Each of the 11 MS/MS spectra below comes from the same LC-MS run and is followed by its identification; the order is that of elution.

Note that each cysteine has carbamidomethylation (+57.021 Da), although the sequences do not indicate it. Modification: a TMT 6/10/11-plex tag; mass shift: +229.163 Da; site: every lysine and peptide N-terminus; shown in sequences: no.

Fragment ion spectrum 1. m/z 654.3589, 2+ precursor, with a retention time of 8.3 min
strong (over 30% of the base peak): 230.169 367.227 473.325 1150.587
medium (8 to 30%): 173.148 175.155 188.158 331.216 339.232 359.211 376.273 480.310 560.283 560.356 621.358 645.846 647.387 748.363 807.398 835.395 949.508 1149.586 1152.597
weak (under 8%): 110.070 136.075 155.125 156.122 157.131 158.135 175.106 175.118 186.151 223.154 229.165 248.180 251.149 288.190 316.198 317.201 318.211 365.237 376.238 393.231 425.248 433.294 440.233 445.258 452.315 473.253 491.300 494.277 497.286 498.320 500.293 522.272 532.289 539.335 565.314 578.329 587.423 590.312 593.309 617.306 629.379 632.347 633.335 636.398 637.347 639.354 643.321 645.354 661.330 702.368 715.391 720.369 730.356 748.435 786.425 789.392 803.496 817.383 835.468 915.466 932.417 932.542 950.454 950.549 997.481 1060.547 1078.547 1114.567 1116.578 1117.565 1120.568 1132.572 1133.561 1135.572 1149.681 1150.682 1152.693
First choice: ENSTSSPK (confident, 99%)
Annotated peaks:
  376.27 y1 +K
  473.33 y2 +P
  560.36 y3 +S
  647.39 y4 +S
  748.44 y5 +T
  835.47 y6 +S
  949.51 y7 +N
  359.21 b1 +E
  473.25 b2 +N
  560.28 b3 +S
  661.33 b4 +T
  748.36 b5 +S
  835.40 b6 +S
  629.38 y4-H2O
  643.32 b4-H2O
  730.36 b5-H2O
  817.38 b6-H2O
  331.22 a1
  445.26 a2
  532.29 a3
  633.34 a4
  720.37 a5
  807.40 a6
  645.35 prec-H2O++
  645.85 prec-NH3++
  230.17 intact tag

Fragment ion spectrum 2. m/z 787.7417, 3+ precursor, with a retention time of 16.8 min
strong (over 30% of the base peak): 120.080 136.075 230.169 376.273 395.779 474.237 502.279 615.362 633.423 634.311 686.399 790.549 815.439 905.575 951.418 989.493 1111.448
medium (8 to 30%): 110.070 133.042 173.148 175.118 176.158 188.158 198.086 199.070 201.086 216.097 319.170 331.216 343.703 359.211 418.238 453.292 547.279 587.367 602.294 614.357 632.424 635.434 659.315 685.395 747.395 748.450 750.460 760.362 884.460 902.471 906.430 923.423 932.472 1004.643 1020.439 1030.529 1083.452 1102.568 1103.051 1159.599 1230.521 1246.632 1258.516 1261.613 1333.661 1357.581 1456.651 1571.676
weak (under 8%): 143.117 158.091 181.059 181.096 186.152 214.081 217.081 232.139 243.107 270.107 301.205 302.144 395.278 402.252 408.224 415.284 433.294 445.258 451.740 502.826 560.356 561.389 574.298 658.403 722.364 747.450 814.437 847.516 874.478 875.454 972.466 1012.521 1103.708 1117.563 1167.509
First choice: EDQGEYCFVVDGKK (confident, 99%)
Annotated peaks:
  376.27 y1 +K
  790.55 y3 +GK
  395.78 y3++
  905.58 y4 +D
  453.29 y4++
  1004.64 y5 +V
  502.83 y5++
  1103.71 y6 +V
  359.21 b1 +E
  474.24 b2 +D
  602.29 b3 +Q
  659.32 b4 +G
  951.42 b6 +EY
  1111.45 b7 +C
  1258.52 b8 +F
  1357.58 b9 +V
  1456.65 b10 +V
  1571.68 b11 +D
  331.22 a1
  574.30 a3
  923.42 a6
  1083.45 a7
  1230.52 a8
  120.08 immonium F
  133.04 immonium C(cam)
  136.08 immonium Y
  230.17 intact tag

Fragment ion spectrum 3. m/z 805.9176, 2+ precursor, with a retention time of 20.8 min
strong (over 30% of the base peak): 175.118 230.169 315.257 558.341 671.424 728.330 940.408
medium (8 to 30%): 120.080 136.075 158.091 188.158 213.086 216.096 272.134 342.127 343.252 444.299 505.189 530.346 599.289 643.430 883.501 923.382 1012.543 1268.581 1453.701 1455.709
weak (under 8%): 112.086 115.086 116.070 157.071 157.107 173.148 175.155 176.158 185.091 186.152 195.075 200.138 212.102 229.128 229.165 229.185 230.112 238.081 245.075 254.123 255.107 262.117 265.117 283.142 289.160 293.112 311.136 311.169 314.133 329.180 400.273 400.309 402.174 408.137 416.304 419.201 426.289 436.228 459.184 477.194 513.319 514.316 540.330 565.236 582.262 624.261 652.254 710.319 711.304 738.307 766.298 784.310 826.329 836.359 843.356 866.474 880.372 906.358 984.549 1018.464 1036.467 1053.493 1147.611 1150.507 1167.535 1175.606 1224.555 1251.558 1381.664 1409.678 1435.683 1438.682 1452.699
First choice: ITNIPDEYFNR (confident, 99%)
Annotated peaks:
  175.12 y1 +R
  289.16 y2 +N
  436.23 y3 +F
  599.29 y4 +Y
  728.33 y5 +E
  843.36 y6 +D
  940.41 y7 +P
  1053.49 y8 +I
  1167.54 y9 +N
  1268.58 y10 +T
  343.25 b1 +I
  444.30 b2 +T
  558.34 b3 +N
  671.42 b4 +I
  883.50 b6 +PD
  1012.54 b7 +E
  1175.61 b8 +Y
  157.11 y1-H2O
  158.09 y1-NH3
  272.13 y2-NH3
  419.20 y3-NH3
  582.26 y4-NH3
  710.32 y5-H2O
  711.30 y5-NH3
  826.33 y6-NH3
  923.38 y7-NH3
  1036.47 y8-NH3
  1150.51 y9-NH3
  1251.56 y10-NH3
  426.29 b2-H2O
  540.33 b3-H2O
  866.47 b6-NH3
  315.26 a1
  416.30 a2
  530.35 a3
  643.43 a4
  984.55 a7
  1147.61 a8
  185.09 internal PD-CO
  213.09 internal PD
  216.10 internal TN
  245.08 internal DE
  262.12 internal FN
  265.12 internal EY-CO
  283.14 internal YF-CO
  293.11 internal EY
  311.14 internal YF
  311.17 internal TNI-H2O
  329.18 internal TNI
  342.13 internal PDE
  408.14 internal DEY
  505.19 internal PDEY
  652.25 internal PDEYF
  766.30 internal PDEYFN
  112.09 immonium R-NH3
  120.08 immonium F
  136.08 immonium Y
  230.17 intact tag

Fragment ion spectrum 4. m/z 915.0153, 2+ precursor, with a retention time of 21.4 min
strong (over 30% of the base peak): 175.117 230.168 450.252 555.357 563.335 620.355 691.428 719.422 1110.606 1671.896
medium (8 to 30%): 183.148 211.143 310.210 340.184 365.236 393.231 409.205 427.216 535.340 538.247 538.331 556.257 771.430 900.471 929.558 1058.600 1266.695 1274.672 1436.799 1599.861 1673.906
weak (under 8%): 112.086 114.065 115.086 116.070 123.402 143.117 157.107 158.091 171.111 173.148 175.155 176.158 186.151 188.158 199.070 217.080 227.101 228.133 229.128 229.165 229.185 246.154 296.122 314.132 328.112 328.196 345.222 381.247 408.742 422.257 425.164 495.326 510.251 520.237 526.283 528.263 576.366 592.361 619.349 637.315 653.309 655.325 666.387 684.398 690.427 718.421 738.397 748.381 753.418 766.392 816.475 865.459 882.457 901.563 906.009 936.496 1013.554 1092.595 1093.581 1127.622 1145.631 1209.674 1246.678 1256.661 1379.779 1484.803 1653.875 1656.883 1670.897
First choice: YGLGVPIESEPIVAR (confident, 99%)
Annotated peaks:
  175.12 y1 +R
  246.15 y2 +A
  345.22 y3 +V
  555.36 y5 +PI
  684.40 y6 +E
  771.43 y7 +S
  900.47 y8 +E
  1013.55 y9 +I
  1110.61 y10 +P
  1209.67 y11 +V
  1266.70 y12 +G
  1379.78 y13 +L
  1436.80 y14 +G
  393.23 b1 +Y
  450.25 b2 +G
  563.34 b3 +L
  620.36 b4 +G
  719.42 b5 +V
  816.48 b6 +P
  929.56 b7 +I
  1058.60 b8 +E
  1145.63 b9 +S
  1274.67 b10 +E
  1484.80 b12 +PI
  157.11 y1-H2O
  158.09 y1-NH3
  229.13 y2-NH3
  328.20 y3-NH3
  538.33 y5-NH3
  666.39 y6-H2O
  753.42 y7-H2O
  882.46 y8-H2O
  1092.60 y10-H2O
  1093.58 y10-NH3
  1127.62 b9-H2O
  1256.66 b10-H2O
  365.24 a1
  422.26 a2
  535.34 a3
  592.36 a4
  691.43 a5
  901.56 a7
  1246.68 a10
  906.01 prec-H2O++
  143.12 internal GL-CO
  171.11 internal GL
  183.15 internal PI-CO
  199.07 internal ES-H2O
  211.14 internal PI
  217.08 internal ES
  227.10 internal EP
  228.13 internal GLG
  296.12 internal SEP-H2O
  310.21 internal VPI
  314.13 internal SEP
  340.18 internal PIE
  381.25 internal PIVA
  427.22 internal PIES
  556.26 internal PIESE
  653.31 internal PIESEP
  112.09 immonium R-NH3
  230.17 intact tag

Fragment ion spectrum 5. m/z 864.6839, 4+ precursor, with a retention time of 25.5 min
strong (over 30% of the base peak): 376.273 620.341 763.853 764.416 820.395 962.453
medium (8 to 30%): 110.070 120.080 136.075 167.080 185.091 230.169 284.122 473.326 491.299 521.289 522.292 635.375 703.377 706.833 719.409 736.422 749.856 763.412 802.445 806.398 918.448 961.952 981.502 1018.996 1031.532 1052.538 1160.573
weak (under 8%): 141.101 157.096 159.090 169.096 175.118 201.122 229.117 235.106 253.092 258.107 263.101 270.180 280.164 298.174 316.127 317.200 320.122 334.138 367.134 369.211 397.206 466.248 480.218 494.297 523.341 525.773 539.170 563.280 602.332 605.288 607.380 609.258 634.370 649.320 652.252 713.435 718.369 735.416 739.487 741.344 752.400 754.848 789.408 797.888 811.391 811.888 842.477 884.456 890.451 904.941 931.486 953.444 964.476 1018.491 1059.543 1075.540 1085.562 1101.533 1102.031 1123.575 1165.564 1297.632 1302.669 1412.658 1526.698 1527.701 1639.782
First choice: SQCLAEIEHDNIPADLPSIAADFVEDK (confident, 99%)
Annotated peaks:
  376.27 y1 +K
  491.30 y2 +D
  620.34 y3 +E
  719.41 y4 +V
  981.50 y6 +DF
  1052.54 y7 +A
  1123.58 y8 +A
  317.20 b1 +S
  605.29 b3 +QC
  718.37 b4 +L
  789.41 b5 +A
  918.45 b6 +E
  1031.53 b7 +I
  1160.57 b8 +E
  1297.63 b9 +H
  649.32 b9++
  1412.66 b10 +D
  706.83 b10++
  1526.70 b11 +N
  763.85 b11++
  1639.78 b12 +I
  820.40 b12++
  961.95 b15++ +PAD
  1018.49 b16++ +L
  602.33 y3-H2O
  964.48 y6-NH3
  754.85 b11-H2O++
  811.39 b12-H2O++
  811.89 b12-NH3++
  953.44 b15-NH3++
  1101.53 b18-H2O++
  1102.03 b18-NH3++
  890.45 a6
  141.10 internal PA-CO
  157.10 internal PS-CO
  167.08 internal PS-H2O
  169.10 internal PA
  185.09 internal PS
  201.12 internal SI
  229.12 internal DL
  235.11 internal DF-CO
  253.09 internal HD
  258.11 internal AAD
  263.10 internal DF
  280.16 internal LPS-H2O
  284.12 internal PAD
  298.17 internal LPS
  334.14 internal ADF
  367.13 internal HDN
  369.21 internal PSIA
  397.21 internal IPAD
  480.22 internal HDNI
  110.07 immonium H
  120.08 immonium F
  230.17 intact tag
  962.45 b15++ M+1
  1019.00 b16++ M+1
  1527.70 b11 M+1

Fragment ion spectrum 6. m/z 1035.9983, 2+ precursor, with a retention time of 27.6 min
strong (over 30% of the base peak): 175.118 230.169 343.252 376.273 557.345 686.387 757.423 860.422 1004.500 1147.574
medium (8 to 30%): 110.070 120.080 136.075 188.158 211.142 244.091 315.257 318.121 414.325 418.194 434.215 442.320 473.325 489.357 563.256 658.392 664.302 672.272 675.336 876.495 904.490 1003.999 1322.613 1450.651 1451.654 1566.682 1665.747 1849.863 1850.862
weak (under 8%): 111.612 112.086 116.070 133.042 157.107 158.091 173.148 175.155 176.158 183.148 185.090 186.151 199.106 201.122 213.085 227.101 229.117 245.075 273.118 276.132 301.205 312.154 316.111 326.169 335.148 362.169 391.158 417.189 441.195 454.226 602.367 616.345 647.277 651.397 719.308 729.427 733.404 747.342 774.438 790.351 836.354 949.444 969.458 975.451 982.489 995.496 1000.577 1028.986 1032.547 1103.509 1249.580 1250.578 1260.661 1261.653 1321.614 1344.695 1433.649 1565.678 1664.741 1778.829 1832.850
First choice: LVDEAFQDLM[+15.9949]TEVCR (confident, 99%)
Annotated peaks:
  175.12 y1 +R
  335.15 y2 +C
  434.22 y3 +V
  563.26 y4 +E
  664.30 y5 +T
  343.25 b1 +L
  442.32 b2 +V
  557.35 b3 +D
  686.39 b4 +E
  757.42 b5 +A
  904.49 b6 +F
  1032.55 b7 +Q
  1147.57 b8 +D
  1260.66 b9 +L
  157.11 y1-H2O
  158.09 y1-NH3
  318.12 y2-NH3
  417.19 y3-NH3
  647.28 y5-NH3
  747.34 y6-CH4SO
  860.42 y7-CH4SO
  975.45 y8-CH4SO
  1103.51 y9-CH4SO
  1250.58 y10-CH4SO
  1321.61 y11-CH4SO
  1450.65 y12-CH4SO
  1565.68 y13-CH4SO
  1664.74 y14-CH4SO
  315.26 a1
  414.33 a2
  658.39 a4
  729.43 a5
  876.50 a6
  1004.00 prec-CH4SO++
  316.11 internal DEA
  362.17 internal LM[+15.9949]T
  391.16 internal FQD
  112.09 immonium R-NH3
  120.08 immonium F
  133.04 immonium C(cam)
  230.17 intact tag
  1451.65 y12-CH4SO M+1

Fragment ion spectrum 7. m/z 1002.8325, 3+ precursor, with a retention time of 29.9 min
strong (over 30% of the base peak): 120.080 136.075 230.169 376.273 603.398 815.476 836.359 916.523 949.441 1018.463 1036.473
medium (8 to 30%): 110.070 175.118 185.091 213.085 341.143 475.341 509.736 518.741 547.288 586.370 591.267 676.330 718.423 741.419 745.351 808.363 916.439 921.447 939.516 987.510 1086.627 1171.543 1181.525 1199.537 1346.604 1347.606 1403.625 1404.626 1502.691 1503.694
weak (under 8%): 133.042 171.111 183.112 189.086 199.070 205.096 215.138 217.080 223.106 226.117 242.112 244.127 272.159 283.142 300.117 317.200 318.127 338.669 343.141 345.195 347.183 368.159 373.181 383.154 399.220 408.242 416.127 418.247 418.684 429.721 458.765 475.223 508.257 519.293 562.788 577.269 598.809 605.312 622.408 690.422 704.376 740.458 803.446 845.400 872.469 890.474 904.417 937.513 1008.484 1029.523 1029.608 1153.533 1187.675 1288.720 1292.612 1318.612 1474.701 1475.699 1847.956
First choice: STEECLSYFGVSETTGLTPDQVK (confident, 99%)
Annotated peaks:
  376.27 y1 +K
  475.34 y2 +V
  603.40 y3 +Q
  718.42 y4 +D
  815.48 y5 +P
  408.24 y5++
  916.52 y6 +T
  458.77 y6++
  1029.61 y7 +L
  1086.63 y8 +G
  1187.68 y9 +T
  1288.72 y10 +T
  1029.52 y17++
  317.20 b1 +S
  418.25 b2 +T
  547.29 b3 +E
  676.33 b4 +E
  836.36 b5 +C
  949.44 b6 +L
  1036.47 b7 +S
  1199.54 b8 +Y
  1346.60 b9 +F
  1403.63 b10 +G
  1502.69 b11 +V
  586.37 y3-NH3
  1018.46 b7-H2O
  1181.53 b8-H2O
  519.29 a3
  808.36 a5
  921.45 a6
  1008.48 a7
  1171.54 a8
  1318.61 a9
  1474.70 a11
  171.11 internal GL
  185.09 internal PD-CO
  189.09 internal SE-CO
  199.07 internal SE-H2O
  205.10 internal FG
  213.09 internal PD
  215.14 internal LT
  217.08 internal SE
  226.12 internal GVS-H2O
  244.13 internal GVS
  272.16 internal TGL
  300.12 internal SET-H2O
  318.13 internal SET
  341.14 internal PDQ
  368.16 internal YFG
  120.08 immonium F
  133.04 immonium C(cam)
  136.08 immonium Y
  230.17 intact tag
  1347.61 b9 M+1
  1404.63 b10 M+1
  1475.70 a11 M+1
  1503.69 b11 M+1

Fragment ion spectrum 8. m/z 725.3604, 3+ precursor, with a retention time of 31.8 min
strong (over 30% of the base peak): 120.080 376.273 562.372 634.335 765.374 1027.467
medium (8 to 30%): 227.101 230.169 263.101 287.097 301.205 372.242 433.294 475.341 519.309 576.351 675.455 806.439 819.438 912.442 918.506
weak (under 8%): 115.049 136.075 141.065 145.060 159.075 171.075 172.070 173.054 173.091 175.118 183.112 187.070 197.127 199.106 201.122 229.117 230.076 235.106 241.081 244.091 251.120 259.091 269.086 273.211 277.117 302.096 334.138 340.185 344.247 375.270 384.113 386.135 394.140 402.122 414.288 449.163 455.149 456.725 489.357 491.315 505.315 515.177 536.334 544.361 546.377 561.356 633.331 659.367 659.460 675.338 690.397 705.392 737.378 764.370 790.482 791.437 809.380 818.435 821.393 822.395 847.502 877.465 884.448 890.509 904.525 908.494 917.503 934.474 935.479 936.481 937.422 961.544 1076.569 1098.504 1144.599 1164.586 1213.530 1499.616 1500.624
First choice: AAFDMFDADGGGDISVK (confident, 99%)
Annotated peaks:
  376.27 y1 +K
  475.34 y2 +V
  562.37 y3 +S
  675.46 y4 +I
  790.48 y5 +D
  847.50 y6 +G
  904.53 y7 +G
  961.54 y8 +G
  1076.57 y9 +D
  301.21 b1 +A
  372.24 b2 +A
  519.31 b3 +F
  634.34 b4 +D
  765.37 b5 +M
  912.44 b6 +F
  1027.47 b7 +D
  1098.50 b8 +A
  1213.53 b9 +D
  1499.62 b13
  544.36 y3-H2O
  273.21 a1
  344.25 a2
  491.32 a3
  737.38 a5
  884.45 a6
  115.05 internal GG
  145.06 internal DG-CO
  159.08 internal DA-CO
  172.07 internal GGG
  173.05 internal DG
  183.11 internal IS-H2O
  187.07 internal DA
  201.12 internal IS
  229.12 internal DI
  230.08 internal DGG
  235.11 internal FD-CO
  244.09 internal ADG
  263.10 internal FD
  287.10 internal DGGG
  302.10 internal DAD
  334.14 internal AFD
  394.14 internal FDM
  449.16 internal FDAD
  120.08 immonium F
  230.17 intact tag
  1500.62 b13 M+1
Likely co-fragmented peptide: ALFEEVPELLTEAEK, 3+, precursor 726.07. Ions: b2 414.29, y2 505.32, b3 561.36, y3 576.35, b4 690.40, y4 705.39, y5 806.44, b5 819.44, b6 918.51, b8 1144.60

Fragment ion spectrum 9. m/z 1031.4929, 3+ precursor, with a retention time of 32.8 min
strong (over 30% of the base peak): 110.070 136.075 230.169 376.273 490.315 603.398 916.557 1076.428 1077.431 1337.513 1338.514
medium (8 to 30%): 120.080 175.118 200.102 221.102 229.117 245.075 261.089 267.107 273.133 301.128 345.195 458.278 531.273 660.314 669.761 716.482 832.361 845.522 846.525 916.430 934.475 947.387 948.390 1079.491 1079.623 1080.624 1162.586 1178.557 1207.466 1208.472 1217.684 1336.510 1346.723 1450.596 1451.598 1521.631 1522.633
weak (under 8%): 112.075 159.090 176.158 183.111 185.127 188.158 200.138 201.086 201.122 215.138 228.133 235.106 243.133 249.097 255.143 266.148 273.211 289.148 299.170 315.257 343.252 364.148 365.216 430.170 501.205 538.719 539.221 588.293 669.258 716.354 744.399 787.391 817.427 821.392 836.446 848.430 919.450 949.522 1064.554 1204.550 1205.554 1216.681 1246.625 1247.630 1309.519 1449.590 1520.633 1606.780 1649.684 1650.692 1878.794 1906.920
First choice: DWEGDDEMELAQVEHYAELLNK (confident, 99%)
Annotated peaks:
  376.27 y1 +K
  490.32 y2 +N
  603.40 y3 +L
  716.48 y4 +L
  845.52 y5 +E
  916.56 y6 +A
  1079.62 y7 +Y
  1216.68 y8 +H
  345.20 b1 +D
  531.27 b2 +W
  660.31 b3 +E
  832.36 b5 +GD
  947.39 b6 +D
  1076.43 b7 +E
  1207.47 b8 +M
  1336.51 b9 +E
  1449.59 b10 +L
  1520.63 b11 +A
  299.17 internal AQV
  364.15 internal YAE
  430.17 internal EHY
  501.21 internal EHYA
  110.07 immonium H
  136.08 immonium Y
  159.09 immonium W
  230.17 intact tag
  948.39 b6 M+1
  1077.43 b7 M+1

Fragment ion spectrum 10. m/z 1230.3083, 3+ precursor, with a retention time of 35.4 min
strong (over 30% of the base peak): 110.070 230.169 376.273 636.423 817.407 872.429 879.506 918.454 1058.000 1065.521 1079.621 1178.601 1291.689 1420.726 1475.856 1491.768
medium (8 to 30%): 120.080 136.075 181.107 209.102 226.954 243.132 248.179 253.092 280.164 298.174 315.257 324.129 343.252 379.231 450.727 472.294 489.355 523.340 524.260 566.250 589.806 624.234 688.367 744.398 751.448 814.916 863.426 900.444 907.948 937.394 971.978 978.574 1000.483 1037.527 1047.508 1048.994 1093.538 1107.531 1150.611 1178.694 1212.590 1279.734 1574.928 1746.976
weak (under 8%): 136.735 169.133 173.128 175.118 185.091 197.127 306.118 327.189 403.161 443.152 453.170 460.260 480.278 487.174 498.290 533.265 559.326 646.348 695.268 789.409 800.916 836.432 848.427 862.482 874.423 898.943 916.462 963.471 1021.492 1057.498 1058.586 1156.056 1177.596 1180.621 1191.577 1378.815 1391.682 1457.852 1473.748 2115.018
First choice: LESEETFILEAHDAQGDVPVTVTVQDFLK (confident, 99%)
Annotated peaks:
  376.27 y1 +K
  489.36 y2 +L
  636.42 y3 +F
  751.45 y4 +D
  879.51 y5 +Q
  978.57 y6 +V
  1079.62 y7 +T
  1178.69 y8 +V
  1279.73 y9 +T
  1378.82 y10 +V
  1475.86 y11 +P
  1574.93 y12 +V
  1746.98 y14 +GD
  343.25 b1 +L
  472.29 b2 +E
  559.33 b3 +S
  688.37 b4 +E
  817.41 b5 +E
  918.45 b6 +T
  1065.52 b7 +F
  1178.60 b8 +I
  1291.69 b9 +L
  1420.73 b10 +E
  1491.77 b11 +A
  814.92 b12++ +H
  872.43 b13++ +D
  907.95 b14++ +A
  971.98 b15++ +Q
  1000.48 b16++ +G
  1058.00 b17++ +D
  1107.53 b18++ +V
  1156.06 b19++ +P
  862.48 y5-NH3
  1457.85 y11-H2O
  900.44 b6-H2O
  1047.51 b7-H2O
  1473.75 b11-H2O
  863.43 b13-H2O++
  898.94 b14-H2O++
  963.47 b15-NH3++
  1048.99 b17-H2O++
  315.26 a1
  789.41 a5
  1037.53 a7
  1150.61 a8
  169.13 internal VP-CO
  181.11 internal AH-CO
  197.13 internal VP
  209.10 internal AH
  243.13 internal LE
  253.09 internal HD
  280.16 internal PVT-H2O
  298.17 internal PVT
  324.13 internal AHD
  453.17 internal EAHD
  498.29 internal PVTVT
  110.07 immonium H
  120.08 immonium F
  230.17 intact tag

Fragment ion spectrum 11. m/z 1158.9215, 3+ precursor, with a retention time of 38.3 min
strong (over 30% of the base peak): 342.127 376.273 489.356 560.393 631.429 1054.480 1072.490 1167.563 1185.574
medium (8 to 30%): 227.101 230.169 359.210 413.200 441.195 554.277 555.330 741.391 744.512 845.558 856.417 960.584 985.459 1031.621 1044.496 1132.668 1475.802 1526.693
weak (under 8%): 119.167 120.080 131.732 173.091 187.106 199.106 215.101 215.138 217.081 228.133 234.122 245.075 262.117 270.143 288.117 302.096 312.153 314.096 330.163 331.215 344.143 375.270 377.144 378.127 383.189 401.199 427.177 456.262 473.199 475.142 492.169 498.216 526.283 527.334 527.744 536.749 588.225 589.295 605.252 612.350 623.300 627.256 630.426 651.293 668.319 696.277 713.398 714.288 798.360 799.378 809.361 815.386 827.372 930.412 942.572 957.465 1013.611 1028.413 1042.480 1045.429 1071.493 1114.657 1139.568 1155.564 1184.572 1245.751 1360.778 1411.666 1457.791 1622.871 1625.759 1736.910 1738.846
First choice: EPVGEDESIPEDVLNFDDLTADTLAALK (confident, 99%)
Annotated peaks:
  376.27 y1 +K
  489.36 y2 +L
  560.39 y3 +A
  631.43 y4 +A
  744.51 y5 +L
  845.56 y6 +T
  960.58 y7 +D
  1031.62 y8 +A
  1132.67 y9 +T
  1245.75 y10 +L
  1360.78 y11 +D
  1475.80 y12 +D
  1622.87 y13 +F
  1736.91 y14 +N
  359.21 b1 +E
  456.26 b2 +P
  555.33 b3 +V
  612.35 b4 +G
  741.39 b5 +E
  856.42 b6 +D
  985.46 b7 +E
  1072.49 b8 +S
  1185.57 b9 +I
  1411.67 b11 +PE
  1526.69 b12 +D
  1625.76 b13 +V
  1738.85 b14 +L
  942.57 y7-H2O
  1013.61 y8-H2O
  1114.66 y9-H2O
  1457.79 y12-H2O
  1054.48 b8-H2O
  1167.56 b9-H2O
  331.22 a1
  527.33 a3
  713.40 a5
  957.47 a7
  1044.50 a8
  173.09 internal TA
  187.11 internal DV-CO
  199.11 internal PE-CO
  215.10 internal DV
  215.14 internal LT
  217.08 internal ES
  227.10 internal PE
  228.13 internal LN
  234.12 internal NF-CO
  245.08 internal ED
  262.12 internal NF
  288.12 internal TAD
  302.10 internal GED
  312.15 internal ESI-H2O
  330.16 internal ESI
  342.13 internal PED
  344.14 internal EDV
  377.14 internal NFD
  378.13 internal FDD
  383.19 internal PVGE
  401.20 internal DLTA
  441.20 internal PEDV
  492.17 internal NFDD
  498.22 internal PVGED
  554.28 internal PEDVL
  627.26 internal PVGEDE
  668.32 internal PEDVLN
  120.08 immonium F
  230.17 intact tag

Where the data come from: Proteolytic enzyme: trypsin. Precursor fragmentation: HCD.